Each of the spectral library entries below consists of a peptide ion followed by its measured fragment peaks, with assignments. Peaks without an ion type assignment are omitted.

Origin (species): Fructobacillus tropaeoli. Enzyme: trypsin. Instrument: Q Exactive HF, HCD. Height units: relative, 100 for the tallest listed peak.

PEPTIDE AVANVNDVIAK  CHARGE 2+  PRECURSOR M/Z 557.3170
72.0814 <61%> <imm(V)>
84.0811 <3%> <imm(K-NH3)>
86.0970 <4%> <imm(L/I)>
87.0558 <3%> <imm(N)>
129.1024 <4%> <y_1-H2O>
130.0862 <3%> <y_1-NH3>
143.1178 <100%> <a_2>
147.1125 <10%> <y_1>
171.1127 <47%> <b_2>
186.0874 <13%> <internal AN>
186.1241 <3%> <internal NV-CO>
214.1184 <2%> <internal NV>
218.1498 <12%> <y_2>
242.1491 <5%> <b_3>
285.1559 <4%> <internal VAN>
329.1447 <11%> <internal VND>
331.2321 <8%> <y_3>
339.1659 <2%> <b_4-NH3>
356.1914 <3%> <b_4>
428.2119 <2%> <internal VNDV>
430.3021 <4%> <y_4>
442.2311 <3%> <internal NDVI>
443.1883 <2%> <internal NVND>
545.3275 <3%> <y_5>
659.3715 <11%> <y_6>
758.4404 <4%> <y_7>
Estimated probability: 99%

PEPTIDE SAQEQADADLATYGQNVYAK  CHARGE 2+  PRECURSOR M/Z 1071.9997
84.0449 <23%> <imm(E-H2O)>
84.0814 <9%> <imm(K-NH3)>
101.0713 <100%> <imm(Q)>
129.1022 <11%> <y_1-H2O>
130.0864 <10%> <y_1-NH3>
131.0811 <18%> <a_2>
147.1123 <24%> <y_1>
159.0767 <35%> <b_2>
200.1029 <13%> <internal AQ>
218.1500 <24%> <y_2>
240.0968 <17%> <internal QE-H2O>
258.1079 <39%> <internal QE>
269.1237 <8%> <b_3-H2O>
287.1345 <31%> <b_3>
311.1335 <6%> <internal AQE-H2O>
329.1460 <10%> <internal AQE>
368.1544 <10%> <internal QEQ-H2O>
381.2122 <49%> <y_3>
386.1671 <14%> <internal QEQ>
398.1664 <6%> <b_4-H2O>
416.1767 <30%> <b_4>
480.2829 <11%> <y_4>
526.2202 <6%> <b_5-H2O>
594.3228 <13%> <y_5>
597.2576 <6%> <b_6-H2O>
615.2726 <9%> <b_6>
779.4031 <14%> <y_7>
Estimated probability: 99%

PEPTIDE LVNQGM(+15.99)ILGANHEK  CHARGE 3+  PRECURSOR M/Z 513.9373
72.0813 <30%> <imm(V)>
84.0450 <5%> <imm(E-H2O)>
84.0812 <4%> <imm(K-NH3)>
86.0968 <100%> <imm(L/I)>
87.0556 <5%> <imm(N)>
101.0713 <8%> <imm(Q)>
110.0714 <5%> <imm(H)>
129.1022 <4%> <y_1-H2O>
130.0863 <2%> <y_1-NH3>
147.1125 <3%> <y_1>
185.1646 <45%> <a_2>
205.0639 <3%> <internal GM(+15.99)>
213.1596 <9%> <b_2>
243.1082 <7%> <internal NQ>
276.1549 <2%> <y_2>
300.1301 <3%> <internal NQG>
380.1660 <2%> <internal GANH>
413.2152 <5%> <y_3>
447.1634 <3%> <internal NQGM(+15.99)>
512.2820 <2%> <b_5>
598.2983 <2%> <y_5>
638.2894 <3%> <y_6-NH3>
655.3162 <14%> <y_6>
768.3968 <2%> <y_7>
Estimated probability: 99%

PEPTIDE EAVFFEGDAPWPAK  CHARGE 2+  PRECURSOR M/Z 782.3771
70.0656 <27%> <imm(P)>
72.0814 <100%> <imm(V)>
84.0449 <7%> <imm(E-H2O)>
84.0813 <18%> <imm(K-NH3)>
102.0554 <9%> <a_1>
120.0809 <86%> <imm(F)>
129.1020 <16%> <y_1-H2O>
130.0867 <10%> <y_1-NH3>
147.1127 <16%> <y_1>
173.0919 <17%> <a_2>
183.0762 <16%> <b_2-H2O>
201.0867 <89%> <b_2>
218.1486 <8%> <y_2>
219.1493 <13%> <internal VF-CO>
247.1437 <14%> <internal VF>
267.1488 <19%> <internal FF-CO>
277.1180 <10%> <internal FE>
282.1440 <17%> <b_3-H2O>
284.1385 <7%> <internal PW>
295.1422 <10%> <internal FF>
300.1546 <41%> <b_3>
315.2026 <74%> <y_3>
429.2101 <9%> <b_4-H2O>
501.2803 <6%> <y_4>
598.3350 <14%> <y_5>
669.3718 <12%> <y_6>
841.4164 <6%> <y_8>
Estimated probability: 99%